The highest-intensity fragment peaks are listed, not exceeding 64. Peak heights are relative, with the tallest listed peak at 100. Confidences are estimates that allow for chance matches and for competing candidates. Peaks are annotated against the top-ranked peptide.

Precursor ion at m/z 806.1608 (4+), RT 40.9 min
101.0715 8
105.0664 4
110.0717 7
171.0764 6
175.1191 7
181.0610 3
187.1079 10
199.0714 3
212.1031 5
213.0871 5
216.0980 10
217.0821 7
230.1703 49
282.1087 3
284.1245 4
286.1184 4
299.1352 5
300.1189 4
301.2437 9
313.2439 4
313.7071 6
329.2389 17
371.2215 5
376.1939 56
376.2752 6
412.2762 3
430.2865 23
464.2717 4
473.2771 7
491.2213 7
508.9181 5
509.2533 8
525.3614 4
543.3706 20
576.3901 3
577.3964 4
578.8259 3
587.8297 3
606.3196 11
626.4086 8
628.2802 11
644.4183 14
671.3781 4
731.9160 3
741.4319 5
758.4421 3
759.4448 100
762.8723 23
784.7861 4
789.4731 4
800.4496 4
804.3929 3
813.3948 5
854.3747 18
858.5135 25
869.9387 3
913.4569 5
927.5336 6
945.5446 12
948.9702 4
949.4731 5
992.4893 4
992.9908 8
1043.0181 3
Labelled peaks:
mz,ion
175.1191,y1 +R
376.1939,y4 +GGS
491.2213,y5 +D
628.2802,y6 +H
854.3747,y8 +PE
606.3196,y9²⁺ +K(+229.16)
329.2389,b1 +(+229.16)-V
430.2865,b2 +T
543.3706,b3 +L
644.4183,b4 +T
759.4448,b5 +D
858.5135,b6 +V
945.5446,b7 +S
949.4731,b21³⁺
762.8723,y11-H2O²⁺
412.2762,b2-H2O
525.3614,b3-H2O
626.4086,b4-H2O
741.4319,b5-H2O
927.5336,b7-H2O
301.2437,a1
187.1079,int. VS
199.0714,int. TD-H2O
216.0980,int. SQ
217.0821,int. TD
101.0715,imm(Q)
110.0717,imm(H)
230.1703,whole tag
Shortlist:
- (+229.16)-VTLTDVSQTSASLM(+15.99)W(+15.99)EK(+229.16)PEHDGGSR: moderate

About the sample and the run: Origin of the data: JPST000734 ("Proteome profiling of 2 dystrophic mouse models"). Sample: Mus musculus. Sample details: strain: C57BL/6 background; material: tibialis anterior muscle; health: mixed: healthy and Duchenne muscular dystrophy models; multiplexed genotypes: wild type, mdx, mdx52 (3 mice each); fraction: IEF fraction 66. Digestion enzyme: trypsin. The measurements used Q Exactive as the mass spectrometer and HCD for fragmentation.